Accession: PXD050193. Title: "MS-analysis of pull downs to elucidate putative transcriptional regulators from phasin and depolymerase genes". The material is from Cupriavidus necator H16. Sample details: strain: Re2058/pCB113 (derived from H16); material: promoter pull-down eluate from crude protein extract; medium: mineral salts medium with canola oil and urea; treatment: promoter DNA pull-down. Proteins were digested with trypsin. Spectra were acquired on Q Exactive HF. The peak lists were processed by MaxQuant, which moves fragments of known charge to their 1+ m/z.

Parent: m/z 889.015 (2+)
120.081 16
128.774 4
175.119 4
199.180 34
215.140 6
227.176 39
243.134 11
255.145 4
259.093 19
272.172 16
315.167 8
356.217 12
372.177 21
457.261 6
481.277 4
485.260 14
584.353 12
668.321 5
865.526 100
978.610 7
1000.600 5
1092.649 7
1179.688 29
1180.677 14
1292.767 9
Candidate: LLEEISNLPAIAQLPR
Certainty: very high
Mods: none
Monoisotopic mass: 1776.0145 Da
Precursor neutral mass: 1776.015 Da
Ion assignments:
865.526	y8
227.176	b2
199.180	a2
1179.688	y11
372.177	internal-LEE
259.093	internal-EE
272.172	y2
485.260	b4
584.353	y5
356.217	b3
243.134	internal-LE
1292.767	y12
315.167	internal-ISN
1092.649	y10
978.610	y9
215.140	internal-LE-CO
255.145	y2-NH3
481.277	internal-PAIAQ
175.119	y1